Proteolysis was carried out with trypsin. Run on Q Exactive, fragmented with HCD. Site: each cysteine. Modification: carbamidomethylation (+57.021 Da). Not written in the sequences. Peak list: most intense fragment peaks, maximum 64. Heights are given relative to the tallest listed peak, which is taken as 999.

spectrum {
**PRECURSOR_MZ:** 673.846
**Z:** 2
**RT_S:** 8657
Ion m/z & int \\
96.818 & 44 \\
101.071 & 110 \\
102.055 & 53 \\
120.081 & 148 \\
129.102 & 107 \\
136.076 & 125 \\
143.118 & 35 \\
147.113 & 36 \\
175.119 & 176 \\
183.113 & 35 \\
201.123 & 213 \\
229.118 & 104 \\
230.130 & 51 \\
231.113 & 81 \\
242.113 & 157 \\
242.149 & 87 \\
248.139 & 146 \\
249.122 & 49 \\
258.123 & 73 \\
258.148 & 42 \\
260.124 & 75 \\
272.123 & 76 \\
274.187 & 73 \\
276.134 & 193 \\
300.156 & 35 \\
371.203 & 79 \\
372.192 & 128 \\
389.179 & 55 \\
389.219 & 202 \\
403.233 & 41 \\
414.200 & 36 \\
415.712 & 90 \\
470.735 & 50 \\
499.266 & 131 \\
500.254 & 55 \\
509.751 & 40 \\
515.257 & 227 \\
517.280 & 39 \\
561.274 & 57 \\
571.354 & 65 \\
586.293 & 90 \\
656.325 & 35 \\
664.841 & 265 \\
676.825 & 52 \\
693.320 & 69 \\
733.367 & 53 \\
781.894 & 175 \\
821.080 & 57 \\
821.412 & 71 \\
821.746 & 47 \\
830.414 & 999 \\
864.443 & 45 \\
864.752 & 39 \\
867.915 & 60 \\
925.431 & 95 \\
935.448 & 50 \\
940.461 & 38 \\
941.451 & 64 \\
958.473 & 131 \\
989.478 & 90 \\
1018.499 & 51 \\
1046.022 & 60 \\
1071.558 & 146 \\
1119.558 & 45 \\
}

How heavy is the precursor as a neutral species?
It comes to 1345.677 Da, via (m/z − 1.00728) × 2.

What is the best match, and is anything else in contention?
#1 QFLQPFAPGADR (prob. 0.99)

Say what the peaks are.
101.071 [a1], 120.081 [imm F], 175.119 [y1], 242.149 [int(LQ)], 248.139 [a2], 258.123 [b2-H2O], 276.134 [b2], 372.192 [b3-NH3], 389.219 [b3], 415.712 [y8^2+], 470.735 [y9-H2O^2+], 499.266 [b4-H2O], 500.254 [b4-NH3], 515.257 [y5], 517.280 [b4], 586.293 [y6], 664.841 [p-H2O^2+], 733.367 [y7], 830.414 [y8], 940.461 [y9-H2O], 941.451 [y9-NH3], 958.473 [y9], 1071.558 [y10]